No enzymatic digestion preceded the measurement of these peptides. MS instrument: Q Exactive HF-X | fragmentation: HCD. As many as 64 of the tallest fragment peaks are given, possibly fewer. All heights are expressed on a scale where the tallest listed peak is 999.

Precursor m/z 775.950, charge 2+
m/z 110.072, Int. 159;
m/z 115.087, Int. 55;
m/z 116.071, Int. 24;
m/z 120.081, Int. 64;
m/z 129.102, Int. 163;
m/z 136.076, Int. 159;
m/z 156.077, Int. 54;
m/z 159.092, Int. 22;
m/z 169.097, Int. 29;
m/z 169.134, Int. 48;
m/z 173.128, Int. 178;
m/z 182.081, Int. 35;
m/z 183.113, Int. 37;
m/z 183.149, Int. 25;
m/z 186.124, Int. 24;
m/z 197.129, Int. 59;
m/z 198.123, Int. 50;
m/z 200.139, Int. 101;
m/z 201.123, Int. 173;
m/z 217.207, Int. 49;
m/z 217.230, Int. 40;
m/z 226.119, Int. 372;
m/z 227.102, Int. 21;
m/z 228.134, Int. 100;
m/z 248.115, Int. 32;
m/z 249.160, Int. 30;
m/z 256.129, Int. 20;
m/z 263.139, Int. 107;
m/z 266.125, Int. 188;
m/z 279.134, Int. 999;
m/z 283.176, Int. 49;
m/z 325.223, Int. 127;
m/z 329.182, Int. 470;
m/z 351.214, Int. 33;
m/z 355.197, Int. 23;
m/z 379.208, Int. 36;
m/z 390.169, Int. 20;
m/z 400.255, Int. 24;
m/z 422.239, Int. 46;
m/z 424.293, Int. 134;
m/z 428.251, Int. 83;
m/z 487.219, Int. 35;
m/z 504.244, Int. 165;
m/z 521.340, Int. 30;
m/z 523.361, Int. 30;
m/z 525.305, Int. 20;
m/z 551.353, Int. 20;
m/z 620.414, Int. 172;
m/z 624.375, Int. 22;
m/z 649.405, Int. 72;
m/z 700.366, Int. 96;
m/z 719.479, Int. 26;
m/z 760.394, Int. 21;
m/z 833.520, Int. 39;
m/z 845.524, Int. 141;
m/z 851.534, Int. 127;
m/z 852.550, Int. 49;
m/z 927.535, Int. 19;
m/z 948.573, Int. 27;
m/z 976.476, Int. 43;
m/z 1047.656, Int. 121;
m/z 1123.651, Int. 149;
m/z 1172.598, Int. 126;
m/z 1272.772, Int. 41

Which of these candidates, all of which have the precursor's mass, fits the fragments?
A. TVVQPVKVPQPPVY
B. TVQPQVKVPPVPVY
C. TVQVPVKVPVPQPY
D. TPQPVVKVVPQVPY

C. For the b and y ions, the match counts are 10 for A, 3 for B, 14 for C and 4 for D.

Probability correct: 0.99
Explained peaks: y(2) at 279.134; b(3) at 329.182; internal PQ at 226.119; a(2) at 173.128; b(2) at 201.123; internal PVKVPV at 620.414; y(4) at 504.244; Y immonium at 136.076; y(10) at 1123.651; internal VPVK at 424.293; internal PVK at 325.223; b(8) at 851.534; b(10) at 1047.656; internal VQ-28 at 200.139; internal VQ at 228.134; y(6) at 700.366; b(4) at 428.251; internal VP at 197.129; internal PQ-28 at 198.123; internal VP-28 at 169.134; internal PVPQ at 422.239; b(12) at 1272.772; b(8)-18 at 833.520; b(2)-18 at 183.113; y(4)-17 at 487.219; y(1) at 182.081; a(4) at 400.255; b(6) at 624.375; y(3)-17 at 390.169; b(5) at 525.305; y(8) at 927.535